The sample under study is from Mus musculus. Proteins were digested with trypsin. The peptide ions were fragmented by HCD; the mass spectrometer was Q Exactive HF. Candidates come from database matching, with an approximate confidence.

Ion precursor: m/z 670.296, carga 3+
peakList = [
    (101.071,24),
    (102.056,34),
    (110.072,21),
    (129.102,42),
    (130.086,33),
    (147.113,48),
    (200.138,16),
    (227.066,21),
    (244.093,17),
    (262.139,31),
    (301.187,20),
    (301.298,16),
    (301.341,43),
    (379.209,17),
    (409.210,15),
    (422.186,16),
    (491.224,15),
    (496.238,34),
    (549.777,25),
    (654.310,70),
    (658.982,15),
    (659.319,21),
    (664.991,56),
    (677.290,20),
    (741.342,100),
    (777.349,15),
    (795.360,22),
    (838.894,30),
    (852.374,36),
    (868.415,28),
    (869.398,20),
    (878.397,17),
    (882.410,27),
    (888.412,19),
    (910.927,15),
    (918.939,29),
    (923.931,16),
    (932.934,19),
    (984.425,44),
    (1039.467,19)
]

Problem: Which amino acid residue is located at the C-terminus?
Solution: The residue is lysine (K).

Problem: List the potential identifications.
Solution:
1) QIHEADTTEDQSGTSFDK	99%

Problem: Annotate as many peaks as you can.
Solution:
mz,ion
741.342,y_7
654.310,y_6
147.113,y_1
984.425,y_9
129.102,y_1-H2O
852.374,y_8-NH3
496.238,y_4
102.056,Imm-E
130.086,y_1-NH3
262.139,y_2
101.071,a_1
795.360,b_7
110.072,Imm-H
677.290,b_6-NH3
869.398,y_8
878.397,b_8-H2O
244.093,int. DQ
379.209,b_3
491.224,b_4-NH3
777.349,b_7-H2O
409.210,y_3

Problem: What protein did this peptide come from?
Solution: Sodium/potassium-transporting ATPase subunit alpha-3 (Atp1a3, Q6PIC6), residues 386 to 403.

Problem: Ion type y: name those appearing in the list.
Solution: y1, y2, y3, y4, y6, y7, y8 and y9.

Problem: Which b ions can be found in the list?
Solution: b3 and b7.

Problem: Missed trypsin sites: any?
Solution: It has none.